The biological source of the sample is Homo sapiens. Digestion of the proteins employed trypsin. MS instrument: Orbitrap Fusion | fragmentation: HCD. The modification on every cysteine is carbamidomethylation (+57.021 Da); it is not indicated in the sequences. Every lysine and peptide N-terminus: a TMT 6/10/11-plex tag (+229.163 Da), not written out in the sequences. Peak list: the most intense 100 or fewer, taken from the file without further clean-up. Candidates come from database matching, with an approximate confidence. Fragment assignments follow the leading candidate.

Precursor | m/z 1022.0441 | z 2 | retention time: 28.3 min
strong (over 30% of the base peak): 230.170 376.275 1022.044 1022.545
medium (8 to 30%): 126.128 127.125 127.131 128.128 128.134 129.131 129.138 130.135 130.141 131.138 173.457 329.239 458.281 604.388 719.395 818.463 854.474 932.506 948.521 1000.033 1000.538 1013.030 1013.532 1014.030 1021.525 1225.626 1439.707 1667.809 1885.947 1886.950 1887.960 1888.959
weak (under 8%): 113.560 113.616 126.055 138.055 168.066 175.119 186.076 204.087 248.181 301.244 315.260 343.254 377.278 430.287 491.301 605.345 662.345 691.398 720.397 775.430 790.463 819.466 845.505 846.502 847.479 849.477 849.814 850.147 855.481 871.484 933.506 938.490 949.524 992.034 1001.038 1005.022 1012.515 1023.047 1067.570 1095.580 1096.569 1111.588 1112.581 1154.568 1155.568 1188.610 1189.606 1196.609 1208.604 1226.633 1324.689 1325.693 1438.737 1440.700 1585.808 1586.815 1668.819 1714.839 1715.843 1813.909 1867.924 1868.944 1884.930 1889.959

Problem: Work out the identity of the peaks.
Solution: y1 (376.275) | y2 (491.301) | y3 (604.388) | y5 (847.479) | y6 (948.521) | y7 (1111.588) | y8 (1225.626) | y10 (1438.737) | y11 (1585.808) | y12 (1714.839) | b1 (329.239) | b2 (458.281) | b3 (605.345) | b4 (719.395) | b5 (818.463) | b6 (932.506) | b7 (1095.580) | b8 (1196.609) | b9 (1324.689) | b10 (1439.707) | b12 (1667.809) | y8-NH3 (1208.604) | a1 (301.244) | a2 (430.287) | a4 (691.398) | a5 (790.463) | a7 (1067.570) | precursor-H2O^2+ (1013.030) | precursor-NH3^2+ (1013.532) | precursor^2+ (1022.044) | intact tag (230.170) | reporter ion (126.128) | reporter ion (127.125) | reporter ion (127.131) | reporter ion (128.128) | reporter ion (128.134) | reporter ion (129.131) | reporter ion (129.138) | reporter ion (130.135) | reporter ion (130.141) | reporter ion (131.138) | y1 isotope (377.278) | b4 isotope (720.397) | b5 isotope (819.466) | b6 isotope (933.506) | y6 isotope (949.524) | precursor-NH3^2+ isotope (1014.030) | precursor^2+ isotope (1022.545) | precursor^2+ 2nd isotope (1023.047) | y8 isotope (1226.633) | b9 isotope (1325.693) | b10 isotope (1440.700) | y11 isotope (1586.815) | b12 isotope (1668.819) | y12 isotope (1715.843)

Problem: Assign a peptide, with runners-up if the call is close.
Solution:
#1 VEFNVNYTQDLDK (prob. 0.99)

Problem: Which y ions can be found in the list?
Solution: y1, y2, y3, y5, y6, y7, y8, y10, y11 and y12.

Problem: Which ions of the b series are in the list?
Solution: b1, b2, b3, b4, b5, b6, b7, b8, b9, b10 and b12.